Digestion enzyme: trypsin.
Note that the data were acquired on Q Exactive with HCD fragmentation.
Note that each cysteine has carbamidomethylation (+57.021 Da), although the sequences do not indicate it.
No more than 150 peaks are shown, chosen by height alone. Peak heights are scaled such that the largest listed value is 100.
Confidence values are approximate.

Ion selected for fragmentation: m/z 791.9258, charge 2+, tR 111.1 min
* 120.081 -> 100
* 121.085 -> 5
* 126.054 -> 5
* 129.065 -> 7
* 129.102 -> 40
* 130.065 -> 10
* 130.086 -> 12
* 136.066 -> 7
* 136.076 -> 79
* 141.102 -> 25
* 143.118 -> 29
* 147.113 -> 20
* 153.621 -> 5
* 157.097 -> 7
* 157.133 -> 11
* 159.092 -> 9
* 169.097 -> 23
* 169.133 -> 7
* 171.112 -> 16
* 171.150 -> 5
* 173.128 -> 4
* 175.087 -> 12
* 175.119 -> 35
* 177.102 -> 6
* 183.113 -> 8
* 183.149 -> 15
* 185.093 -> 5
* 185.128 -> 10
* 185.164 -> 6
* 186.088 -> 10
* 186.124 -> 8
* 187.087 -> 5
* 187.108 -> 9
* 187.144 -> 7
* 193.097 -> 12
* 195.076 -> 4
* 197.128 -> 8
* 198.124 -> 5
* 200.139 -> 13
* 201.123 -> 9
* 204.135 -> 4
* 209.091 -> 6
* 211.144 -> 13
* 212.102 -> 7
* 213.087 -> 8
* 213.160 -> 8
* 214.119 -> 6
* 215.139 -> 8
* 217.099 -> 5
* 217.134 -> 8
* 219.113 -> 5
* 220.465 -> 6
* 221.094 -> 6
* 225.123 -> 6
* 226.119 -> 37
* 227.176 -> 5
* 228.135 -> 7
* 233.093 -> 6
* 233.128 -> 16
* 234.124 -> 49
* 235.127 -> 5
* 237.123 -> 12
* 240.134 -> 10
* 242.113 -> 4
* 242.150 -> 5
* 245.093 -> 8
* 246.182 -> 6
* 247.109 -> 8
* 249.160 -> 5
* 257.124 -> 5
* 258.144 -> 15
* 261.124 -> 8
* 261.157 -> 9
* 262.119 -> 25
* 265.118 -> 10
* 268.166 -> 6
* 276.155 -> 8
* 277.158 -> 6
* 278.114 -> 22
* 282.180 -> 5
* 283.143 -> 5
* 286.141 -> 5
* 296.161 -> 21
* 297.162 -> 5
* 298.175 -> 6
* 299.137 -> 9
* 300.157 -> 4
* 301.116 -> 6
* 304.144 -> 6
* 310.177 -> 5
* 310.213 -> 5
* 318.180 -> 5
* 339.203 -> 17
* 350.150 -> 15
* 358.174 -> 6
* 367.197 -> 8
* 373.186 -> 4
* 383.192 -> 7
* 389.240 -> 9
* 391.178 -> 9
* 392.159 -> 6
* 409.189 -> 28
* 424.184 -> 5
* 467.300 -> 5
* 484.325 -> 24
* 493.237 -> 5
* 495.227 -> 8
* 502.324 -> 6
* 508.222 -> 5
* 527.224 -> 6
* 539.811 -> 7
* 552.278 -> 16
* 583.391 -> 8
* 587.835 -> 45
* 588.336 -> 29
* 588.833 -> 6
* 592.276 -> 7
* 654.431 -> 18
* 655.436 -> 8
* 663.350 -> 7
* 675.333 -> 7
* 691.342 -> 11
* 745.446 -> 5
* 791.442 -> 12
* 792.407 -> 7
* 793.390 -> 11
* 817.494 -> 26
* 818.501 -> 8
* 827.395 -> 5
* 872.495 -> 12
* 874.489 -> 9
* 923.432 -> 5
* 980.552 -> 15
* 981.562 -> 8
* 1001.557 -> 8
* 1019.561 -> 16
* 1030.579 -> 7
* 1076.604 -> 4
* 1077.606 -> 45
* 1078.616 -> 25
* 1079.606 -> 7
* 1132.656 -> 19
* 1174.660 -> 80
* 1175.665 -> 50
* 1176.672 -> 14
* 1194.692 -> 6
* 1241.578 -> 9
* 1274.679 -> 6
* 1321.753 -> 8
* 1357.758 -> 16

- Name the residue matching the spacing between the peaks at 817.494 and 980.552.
  The gap is 163.058, which matches tyrosine (Y), residue mass 163.063.

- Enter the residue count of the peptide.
  It has 13 residues.

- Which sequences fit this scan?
  NFFPPYYAVPLVR
ID confidence: 0.99

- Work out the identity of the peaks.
  120.081	imm(F)
121.085	imm(F) isotope
136.076	imm(Y)
143.118	int. AV-CO
169.133	int. VP-CO
171.112	int. AV
175.119	y1
183.149	int. PL-CO
185.164	int. LV-CO
197.128	int. VP
211.144	int. PL
213.160	int. LV
233.128	int. PY-CO
234.124	a2
235.127	a2 isotope
245.093	b2-NH3
261.124	int. PY
262.119	b2
268.166	int. AVP
310.213	int. VPL
358.174	int. PPY
391.178	b3-H2O
392.159	b3-NH3
409.189	b3
424.184	int. PYY
467.300	y4-NH3
484.325	y4
495.227	int. PYYA
583.391	y5
587.835	y10 2+
588.336	y10 2+ isotope
588.833	y10 2+ 2nd isotope
592.276	int. PPYYA
654.431	y6
655.436	y6 isotope
691.342	int. PPYYAV
817.494	y7
818.501	y7 isotope
980.552	y8
981.562	y8 isotope
1077.606	y9
1078.616	y9 isotope
1174.660	y10
1175.665	y10 isotope
1176.672	y10 2nd isotope

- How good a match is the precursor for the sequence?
  The calculated m/z is 791.9245, so the error is +1.7 ppm.

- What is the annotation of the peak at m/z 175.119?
  Ion: y1. m/z: 175.119. Corresponds to the last residue (R), charge 1+.

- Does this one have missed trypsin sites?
  None.